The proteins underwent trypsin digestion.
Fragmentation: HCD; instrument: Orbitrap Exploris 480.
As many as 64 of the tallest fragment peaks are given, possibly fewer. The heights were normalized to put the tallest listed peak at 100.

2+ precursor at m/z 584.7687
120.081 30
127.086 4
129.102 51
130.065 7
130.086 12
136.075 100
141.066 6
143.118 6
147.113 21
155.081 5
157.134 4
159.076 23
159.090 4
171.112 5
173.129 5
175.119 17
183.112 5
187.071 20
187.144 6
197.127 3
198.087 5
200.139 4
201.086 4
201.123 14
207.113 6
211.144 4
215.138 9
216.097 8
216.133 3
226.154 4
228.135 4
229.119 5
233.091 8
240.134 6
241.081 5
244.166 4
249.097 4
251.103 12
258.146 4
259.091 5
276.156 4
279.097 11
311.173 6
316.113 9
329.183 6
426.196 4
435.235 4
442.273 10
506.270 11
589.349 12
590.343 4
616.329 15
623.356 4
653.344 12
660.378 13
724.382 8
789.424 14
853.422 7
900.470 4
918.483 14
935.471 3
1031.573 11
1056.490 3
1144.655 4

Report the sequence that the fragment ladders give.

With a charge of 2+, the precursor at m/z 584.7687 amounts to 1167.523 Da as a neutral molecule.

The y ladder begins at 19.018 (water plus a proton) and is read from the C-terminus:
y1 175.119: +156.101 = R
y3 435.235: +260.116 = tentatively L/I + M(+15.99), or P + Y, order unknown
y4 506.270: +71.035 = A
y5 653.344: +147.074 = F
y6 724.382: +71.038 = A
y7 853.422: +129.040 = E
Gap between the last y ion and the whole peptide (MH+): 315.11 = tentatively E + W, order unknown

Stepping through the b ions from the N-terminus, beginning from a proton (1.007):
b(n) 187.071: +186.064 = tentatively W, or A + D, or E + G, order unknown
b(n) 316.113: +129.042 = E

The steps fix [186.064]EEAFA[260.116]R, where a mass stands for residues that they leave open.

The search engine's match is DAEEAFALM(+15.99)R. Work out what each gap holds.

186.064 = DA (calculated 186.064)
260.116 = LM(+15.99) (calculated 260.119)
Total: 1167.523 Da calculated, 1167.523 Da from the precursor.

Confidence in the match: high, 99%
Assigned peaks: 120.081 = imm. F, 159.076 = a2, 187.071 = b2, 175.119 = y1, 789.424 = y7-64, 660.378 = y6-64, 653.344 = y5, 589.349 = y5-64, 506.270 = y4, 442.273 = y4-64, 316.113 = b3, 724.382 = y6, 853.422 = y7, 435.235 = y3